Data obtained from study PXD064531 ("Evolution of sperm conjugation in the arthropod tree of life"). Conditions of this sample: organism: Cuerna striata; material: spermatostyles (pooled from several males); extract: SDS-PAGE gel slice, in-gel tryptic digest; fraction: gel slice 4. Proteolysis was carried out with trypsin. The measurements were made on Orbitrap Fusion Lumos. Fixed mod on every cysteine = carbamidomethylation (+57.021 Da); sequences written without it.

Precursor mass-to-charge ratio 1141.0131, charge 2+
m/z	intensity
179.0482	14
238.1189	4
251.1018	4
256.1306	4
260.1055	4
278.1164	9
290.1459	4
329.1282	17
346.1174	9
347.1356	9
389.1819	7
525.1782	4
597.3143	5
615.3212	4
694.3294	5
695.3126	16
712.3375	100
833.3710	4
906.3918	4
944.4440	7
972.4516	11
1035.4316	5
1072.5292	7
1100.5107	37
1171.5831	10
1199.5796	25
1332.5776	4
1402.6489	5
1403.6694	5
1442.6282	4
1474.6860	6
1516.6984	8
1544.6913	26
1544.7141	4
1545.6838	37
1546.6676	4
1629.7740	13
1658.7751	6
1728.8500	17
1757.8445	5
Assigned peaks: {"b7": 712.3375, "b14+i": 1545.6838, "b10": 1100.5107, "b14": 1544.6913, "b11": 1199.5796, "b7-NH3": 695.3126, "y1": 179.0482, "b9": 972.4516, "a11": 1171.5831, "int(CNA)": 346.1174, "y3-H2O": 347.1356, "y2": 278.1164, "a14": 1516.6984, "int(PYQ)": 389.1819, "b6": 597.3143, "b7-H2O": 694.3294, "y2-H2O": 260.1055, "y4": 525.1782, "int(PSA-H2O)": 238.1189, "int(PSA)": 256.1306}
Likeliest peptide: RPSANADPYQVCNAIVCSVC
Match probability: 90%
PTMs: only the fixed ones
Chemical formula: C93H149N29O32S3
Bonds covered: 9 of 19
Protein match: Glutamine synthetase (g.12758, A0A1B6FKB6)
Measured neutral mass: 2280.012 Da
Residues whose order the peaks leave open: R1-A6, P8-Y9, C12-A14, I15-V16, C17-S18